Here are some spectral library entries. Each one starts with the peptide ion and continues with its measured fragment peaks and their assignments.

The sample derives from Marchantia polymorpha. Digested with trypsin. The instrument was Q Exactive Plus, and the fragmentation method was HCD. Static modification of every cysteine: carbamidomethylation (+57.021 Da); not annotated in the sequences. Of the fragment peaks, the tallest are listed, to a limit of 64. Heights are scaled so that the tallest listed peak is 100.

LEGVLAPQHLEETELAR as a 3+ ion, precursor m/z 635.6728
101.07, 9 "Imm-Q";
102.05, 12 "Imm-E";
110.07, 13 "Imm-H";
115.09, 7;
119.08, 6;
120.08, 31;
129.10, 33 "int. GV-CO";
130.06, 12;
130.09, 10;
131.08, 5;
136.08, 17;
143.12, 10;
147.11, 12;
157.10, 7 "int. GV";
157.13, 8 "int. LA-CO";
159.11, 7;
169.10, 5 "int. AP";
171.11, 9;
173.13, 12;
175.12, 20 "y1";
181.13, 5;
183.11, 6;
185.13, 6 "int. LA";
187.07, 5 "int. EG";
187.11, 6;
187.14, 5;
197.13, 7;
200.14, 5;
215.14, 65 "a2";
226.12, 14 "int. PQ";
228.13, 6;
232.14, 5;
237.12, 5;
243.13, 47 "b2";
244.16, 5;
265.12, 8;
270.18, 18 "int. GVL";
286.14, 6 "int. EGV";
300.15, 33 "b3";
319.14, 5;
353.22, 6;
363.18, 6 "int. PQH";
371.23, 13 "a4";
399.22, 7 "b4";
549.28, 28 "y9²⁺";
589.33, 7 "y5";
604.30, 6 "y10-H2O²⁺";
604.80, 9 "y10-NH3²⁺";
618.30, 6;
644.32, 8;
653.33, 6 "y11-NH3²⁺";
661.84, 100 "y11²⁺";
697.36, 38 "y12²⁺";
718.37, 7 "y6";
753.90, 23 "y13²⁺";
831.94, 39 "y15²⁺";
847.41, 19 "y7";
853.40, 5;
887.46, 6 "y16-H2O²⁺";
896.46, 7 "y16²⁺";
960.49, 26 "y8";
1006.50, 11;
1097.56, 23 "y9";
1322.67, 31 "y11"
Confidence: 0.99

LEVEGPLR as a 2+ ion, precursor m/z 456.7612
102.06, 7 "Imm-E";
102.78, 1;
110.07, 15;
118.63, 2;
120.08, 3;
129.10, 4;
130.09, 2;
141.07, 3;
141.10, 3;
145.10, 2;
146.75, 1;
155.08, 2 "int. GP";
157.11, 2 "y1-H2O";
169.10, 6;
171.11, 2;
173.09, 3;
175.12, 22 "y1";
183.11, 6;
197.13, 4;
201.12, 7 "int. EV-CO";
211.14, 2;
215.14, 74 "a2";
229.12, 5 "int. EV";
232.14, 2;
243.13, 75 "b2";
243.16, 2;
262.15, 2;
266.11, 2;
266.52, 2;
266.71, 1;
311.12, 3;
339.11, 5;
342.20, 5 "b3";
348.17, 2;
348.50, 2;
371.23, 10;
385.25, 6 "y3";
403.23, 2;
410.15, 2;
425.25, 4 "y4-NH3";
442.28, 60 "y4";
450.91, 3;
460.29, 2;
502.30, 6;
553.31, 3 "y5-H2O";
564.29, 4;
571.32, 51 "y5";
573.34, 10;
574.33, 2;
644.41, 4;
670.39, 100 "y6";
684.21, 3;
741.46, 8;
781.41, 9 "y7-H2O";
799.43, 29 "y7"
Confidence: 0.99

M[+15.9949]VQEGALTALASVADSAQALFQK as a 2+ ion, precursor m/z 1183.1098
101.07, 16 "Imm-Q";
120.08, 7 "Imm-F";
129.10, 8 "y1-H2O";
130.09, 7 "y1-NH3";
219.11, 21 "a2";
247.11, 23 "b2";
258.11, 19 "int. QE";
258.14, 13 "y2-NH3";
275.17, 20 "y2";
276.13, 8 "int. FQ";
311.17, 10 "b3-CH4SO";
315.13, 12 "int. QEG";
375.17, 57 "b3";
386.17, 10 "int. QEGA";
422.24, 51 "y3";
440.21, 10 "b4-CH4SO";
454.23, 7;
482.22, 7;
499.25, 8;
504.21, 28 "b4";
516.17, 9;
535.32, 31 "y4";
561.23, 9 "b5";
568.27, 11 "b6-CH4SO";
604.27, 11 "a6";
606.36, 37 "y5";
615.25, 7 "b6-NH3";
632.27, 47 "b6";
681.36, 11 "b7-CH4SO";
700.33, 10;
717.37, 12;
727.34, 8 "b7-H2O";
734.41, 23 "y6";
745.35, 31 "b7";
786.34, 13;
801.36, 7;
805.45, 12 "y7";
828.39, 14 "b8-H2O";
846.40, 22 "b8";
855.44, 8;
892.48, 36 "y8";
899.43, 34 "b9-H2O";
917.44, 28 "b9";
1007.51, 39 "y9";
1012.50, 13 "b10-H2O";
1028.53, 7;
1030.52, 25 "b10";
1037.55, 8 "b11-CH4SO";
1078.55, 91 "y10";
1083.54, 10 "b11-H2O";
1101.56, 20 "b11";
1174.59, 11 "prec-NH3²⁺";
1177.62, 31 "y11";
1178.61, 14;
1188.59, 7 "b12";
1264.65, 96 "y12";
1335.69, 100 "y13";
1448.77, 67 "y14";
1519.80, 56 "y15";
1620.86, 73 "y16";
1733.94, 36 "y17";
1804.95, 9;
1861.98, 26 "y19";
1991.01, 10
Confidence: 0.99